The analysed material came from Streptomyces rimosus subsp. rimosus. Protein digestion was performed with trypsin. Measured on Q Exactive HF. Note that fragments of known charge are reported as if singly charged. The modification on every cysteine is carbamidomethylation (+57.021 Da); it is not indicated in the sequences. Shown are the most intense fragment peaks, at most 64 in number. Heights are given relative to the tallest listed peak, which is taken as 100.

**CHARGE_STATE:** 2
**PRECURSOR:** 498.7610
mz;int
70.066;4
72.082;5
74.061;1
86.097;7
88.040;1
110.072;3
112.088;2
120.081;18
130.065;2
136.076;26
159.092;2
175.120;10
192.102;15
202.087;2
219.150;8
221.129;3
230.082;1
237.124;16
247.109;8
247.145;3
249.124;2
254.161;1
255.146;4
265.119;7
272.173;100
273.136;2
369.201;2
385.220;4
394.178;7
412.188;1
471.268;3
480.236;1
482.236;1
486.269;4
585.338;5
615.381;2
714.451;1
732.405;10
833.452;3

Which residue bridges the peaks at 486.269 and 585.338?
The gap comes to 99.069. The residue that fits is valine (V), residue mass 99.068.

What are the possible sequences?
YTFVVDPR
Match probability: 99%

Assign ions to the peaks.
272.173 (y_2), 136.076 (imm Y), 120.081 (imm F), 237.124 (a_2), 732.405 (y_6), 175.120 (y_1), 247.109 (b_2-H2O), 219.150 (int FV-CO), 394.178 (b_3-H2O), 265.119 (b_2), 585.338 (y_5), 72.082 (imm V), 70.066 (imm P), 255.146 (y_2-NH3), 486.269 (y_4), 247.145 (int FV), 221.129 (int TF-CO), 833.452 (y_7), 249.124 (int TF), 112.088 (imm R-NH3), 88.040 (imm D), 254.161 (y_2-H2O), 412.188 (b_3), 74.061 (imm T)

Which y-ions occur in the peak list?
y1, y2, y4, y5, y6 and y7.

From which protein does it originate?
Large ribosomal subunit protein uL23 (rplW, A0ABY3Z422), residues 36 to 43.

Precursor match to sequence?
By calculation the m/z is 498.7611, which means an error of -0.2 ppm.

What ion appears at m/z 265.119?
That's b_2 at m/z 265.119, in other words the first 2 residues (YT), charge 1+.